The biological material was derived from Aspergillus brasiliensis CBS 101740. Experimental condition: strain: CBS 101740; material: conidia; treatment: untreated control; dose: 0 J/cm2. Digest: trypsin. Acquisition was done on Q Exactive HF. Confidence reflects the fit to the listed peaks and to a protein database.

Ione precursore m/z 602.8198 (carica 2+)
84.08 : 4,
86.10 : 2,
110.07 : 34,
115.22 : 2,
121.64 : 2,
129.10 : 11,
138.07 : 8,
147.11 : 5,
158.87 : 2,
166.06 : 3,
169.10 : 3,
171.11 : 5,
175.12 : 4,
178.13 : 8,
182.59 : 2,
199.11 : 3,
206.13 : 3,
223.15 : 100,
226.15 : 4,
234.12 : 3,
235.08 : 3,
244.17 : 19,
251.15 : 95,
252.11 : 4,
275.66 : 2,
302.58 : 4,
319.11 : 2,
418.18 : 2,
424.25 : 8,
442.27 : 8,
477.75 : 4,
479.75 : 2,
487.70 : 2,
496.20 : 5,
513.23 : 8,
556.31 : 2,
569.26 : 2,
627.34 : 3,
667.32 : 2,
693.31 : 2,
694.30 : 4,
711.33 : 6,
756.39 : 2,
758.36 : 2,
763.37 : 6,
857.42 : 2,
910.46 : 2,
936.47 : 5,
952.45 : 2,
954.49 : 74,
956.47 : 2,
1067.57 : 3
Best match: HLPTEANPTPK, probability 99%
Modifications: none
Elemental formula: C53H85N15O17
Calculated mass: 1203.6248 Da
Backbone bonds with an ion: 8 of 10
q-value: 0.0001
Source protein: 60S ribosomal protein L20 (ASPBRDRAFT_40340, A0A1L9UTL2)
Protein positions: 19-29
Species: Aspergillus brasiliensis
Observed mass: 1203.625 Da
Assigned peaks:
84.08 : 4 immonium K-NH3,
86.10 : 2 immonium L/I,
110.07 : 34 immonium H,
115.22 : 2 n/a,
121.64 : 2 n/a,
129.10 : 11 y1-H2O,
138.07 : 8 n/a,
147.11 : 5 y1,
158.87 : 2 n/a,
166.06 : 3 n/a,
169.10 : 3 n/a,
171.11 : 5 internal-PT-CO,
175.12 : 4 n/a,
178.13 : 8 n/a,
182.59 : 2 n/a,
199.11 : 3 internal-PT,
206.13 : 3 n/a,
223.15 : 100 a2,
226.15 : 4 y2-H2O,
234.12 : 3 n/a,
235.08 : 3 n/a,
244.17 : 19 y2,
251.15 : 95 b2,
252.11 : 4 n/a,
275.66 : 2 n/a,
302.58 : 4 n/a,
319.11 : 2 n/a,
418.18 : 2 n/a,
424.25 : 8 y4-H2O,
442.27 : 8 y4,
477.75 : 4 y9++,
479.75 : 2 n/a,
487.70 : 2 n/a,
496.20 : 5 n/a,
513.23 : 8 internal-PTEAN,
556.31 : 2 y5,
569.26 : 2 n/a,
627.34 : 3 y6,
667.32 : 2 n/a,
693.31 : 2 n/a,
694.30 : 4 n/a,
711.33 : 6 n/a,
756.39 : 2 y7,
758.36 : 2 n/a,
763.37 : 6 b7,
857.42 : 2 n/a,
910.46 : 2 n/a,
936.47 : 5 y9-H2O,
952.45 : 2 n/a,
954.49 : 74 y9,
956.47 : 2 n/a,
1067.57 : 3 y10